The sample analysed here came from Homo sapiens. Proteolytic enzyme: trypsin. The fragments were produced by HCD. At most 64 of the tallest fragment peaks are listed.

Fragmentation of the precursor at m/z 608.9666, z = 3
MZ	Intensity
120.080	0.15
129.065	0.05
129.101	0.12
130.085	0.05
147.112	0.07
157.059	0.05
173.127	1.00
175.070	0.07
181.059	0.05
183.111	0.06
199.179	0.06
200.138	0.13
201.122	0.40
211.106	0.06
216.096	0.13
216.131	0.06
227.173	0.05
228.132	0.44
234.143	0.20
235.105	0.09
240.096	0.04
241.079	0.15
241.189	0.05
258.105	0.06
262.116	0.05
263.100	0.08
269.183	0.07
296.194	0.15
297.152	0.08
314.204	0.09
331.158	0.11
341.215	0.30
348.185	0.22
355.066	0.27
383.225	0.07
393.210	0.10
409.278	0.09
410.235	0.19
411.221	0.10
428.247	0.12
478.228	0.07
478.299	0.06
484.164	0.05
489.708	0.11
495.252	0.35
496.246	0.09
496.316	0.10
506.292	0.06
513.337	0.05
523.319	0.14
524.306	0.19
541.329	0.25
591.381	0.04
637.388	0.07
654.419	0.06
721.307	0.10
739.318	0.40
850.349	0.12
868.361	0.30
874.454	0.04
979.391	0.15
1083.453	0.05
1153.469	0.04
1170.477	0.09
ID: SLLNLLSSQEEDFNSK via the M+1 peak
Confidence: fairly high, 90%
Theoretical neutral mass: 1822.8949 Da; From protein: Fanconi anemia group I protein (FANCI, Q9NVI1); Organism: Homo sapiens; Neutral mass: 1823.878 Da (M+1 peak); Order taken from the database: S1-L2, S8-Q9, E11-D12
Fragment assignments: y1+ (147.112), y2+ (234.143), y3+ (348.185), y4+ (495.252), y6+ (739.318), y7+ (868.361), y9+ (1083.453), y10+ (1170.477), b2+ (201.122), b3+ (314.204), b4+ (428.247), b5+ (541.329), b6+ (654.419), y1-H2O+ (129.101), y1-NH3+ (130.085), y2-H2O+ (216.131), y3-NH3+ (331.158), y4-NH3+ (478.228), y6-H2O+ (721.307), y7-H2O+ (850.349), y8-NH3+ (979.391), y8-H2O++ (489.708), b2-H2O+ (183.111), b3-H2O+ (296.194), b4-H2O+ (410.235), b4-NH3+ (411.221), b5-H2O+ (523.319), b5-NH3+ (524.306), b6-NH3+ (637.388), a2+ (173.127), a5+ (513.337), internal SS-H2O (157.059), internal SS (175.070), internal LL-CO (199.179), internal LN-CO (200.138), internal SQ (216.096), internal LL (227.173), internal LN (228.132), internal DF-CO (235.105), internal QE-H2O (240.096), internal QE (258.105), internal FN (262.116), internal DF (263.100), internal LLN (341.215), imm F (120.080)